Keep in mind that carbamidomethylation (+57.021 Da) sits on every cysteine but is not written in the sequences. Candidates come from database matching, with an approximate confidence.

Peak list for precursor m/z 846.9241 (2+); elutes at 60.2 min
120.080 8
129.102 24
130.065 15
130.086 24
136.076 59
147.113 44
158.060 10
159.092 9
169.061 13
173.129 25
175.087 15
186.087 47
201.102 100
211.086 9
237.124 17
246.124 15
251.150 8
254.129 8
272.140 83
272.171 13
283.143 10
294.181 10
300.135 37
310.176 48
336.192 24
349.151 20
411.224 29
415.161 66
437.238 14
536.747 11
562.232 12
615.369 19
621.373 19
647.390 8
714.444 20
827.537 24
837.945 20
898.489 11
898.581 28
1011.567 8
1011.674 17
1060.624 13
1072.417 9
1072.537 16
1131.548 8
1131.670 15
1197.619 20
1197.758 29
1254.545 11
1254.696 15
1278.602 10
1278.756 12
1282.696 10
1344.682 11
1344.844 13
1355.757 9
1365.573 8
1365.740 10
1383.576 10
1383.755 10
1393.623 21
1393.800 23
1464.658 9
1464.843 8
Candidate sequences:
* (+42.01)-WADFAGRPEPLTYK [0.99]
Backbone bonds with an ion: 7 of 13; Protein's organism: Homo sapiens
Annotated peaks: 201.10 [a1]; 272.14 [a2]; 415.16 [b3]; 136.08 [imm Y]; 310.18 [y2]; 147.11 [y1]; 300.14 [b2]; 411.22 [y3]; 130.09 [y1-NH3]; 129.10 [y1-H2O]; 437.24 [int(PEPL)]; 562.23 [b4]; 536.75 [b9^2]; 159.09 [imm W]; 120.08 [imm F]

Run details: This one is from Homo sapiens. Experimental condition: clinical group: histologically normal; time: adult; material: adrenal gland; extract: SDS-PAGE gel protein fractionation; method: gel fractionation, LTQ Orbitrap Elite; fraction: 14. The sample was digested using trypsin. For these spectra the fragmentation method was HCD.